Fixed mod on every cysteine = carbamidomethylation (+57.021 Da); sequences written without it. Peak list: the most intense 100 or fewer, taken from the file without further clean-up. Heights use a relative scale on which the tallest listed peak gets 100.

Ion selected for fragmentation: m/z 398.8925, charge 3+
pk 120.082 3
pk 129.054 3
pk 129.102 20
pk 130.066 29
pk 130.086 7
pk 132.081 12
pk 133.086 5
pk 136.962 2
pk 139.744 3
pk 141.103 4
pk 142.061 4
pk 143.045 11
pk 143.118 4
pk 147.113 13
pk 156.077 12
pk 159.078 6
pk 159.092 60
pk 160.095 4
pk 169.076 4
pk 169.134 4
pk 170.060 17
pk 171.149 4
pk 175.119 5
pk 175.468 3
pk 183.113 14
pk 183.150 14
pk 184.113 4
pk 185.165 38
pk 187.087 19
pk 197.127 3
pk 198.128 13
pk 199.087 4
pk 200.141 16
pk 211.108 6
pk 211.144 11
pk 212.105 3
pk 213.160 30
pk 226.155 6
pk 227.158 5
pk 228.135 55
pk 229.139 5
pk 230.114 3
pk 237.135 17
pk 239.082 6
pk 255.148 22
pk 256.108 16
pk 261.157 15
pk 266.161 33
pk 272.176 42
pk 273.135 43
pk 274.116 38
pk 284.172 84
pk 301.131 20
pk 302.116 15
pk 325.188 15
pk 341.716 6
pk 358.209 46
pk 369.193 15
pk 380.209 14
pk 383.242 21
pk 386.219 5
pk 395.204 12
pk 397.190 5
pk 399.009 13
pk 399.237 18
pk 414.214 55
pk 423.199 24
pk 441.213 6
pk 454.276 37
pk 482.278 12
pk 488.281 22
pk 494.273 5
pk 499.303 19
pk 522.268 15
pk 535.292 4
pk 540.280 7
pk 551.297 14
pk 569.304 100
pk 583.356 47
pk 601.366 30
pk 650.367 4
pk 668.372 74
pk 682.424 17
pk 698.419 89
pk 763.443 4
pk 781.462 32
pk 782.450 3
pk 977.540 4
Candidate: INWIVN(+0.98)AVHK [0.99]
Chemical formula: C56H87N15O14
Intensity explained: 42%
Backbone bonds with an ion: 8 of 9
Neutral mass: 1193.656 Da
Stretches of unproven order: I1-N2
Matched peaks: y5+ (569.304) | y2+ (284.172) | y6+ (668.372) | immonium W (159.092) | b3+ (414.214) | b2+ (228.135) | y4+ (454.276) | y2-H2O+ (266.161) | y7+ (781.462) | N(+0.98)AVH internal (423.199) | y3+ (383.242) | y1-H2O+ (129.102) | WIV internal (399.237) | a2+ (200.141) | y7+++ (261.157) | y1+ (147.113) | y1-NH3+ (130.086) | b2-NH3+ (211.108) | b2+ isotope (229.139) | a3+ (386.219) | b3-NH3+ (397.190) | immonium W isotope (160.095)

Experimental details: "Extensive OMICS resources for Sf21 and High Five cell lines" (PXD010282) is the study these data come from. Organisms in this study: Spodoptera frugiperda and Trichoplusia ni. The sample: strain: High Five; material: cells; extract: tryptic peptides, high pH reversed-phase prefractionated; method: MaxQuant Andromeda peak list, HCD FTMS. The enzyme used for digestion was trypsin. Note that fragments of known charge are reported as if singly charged.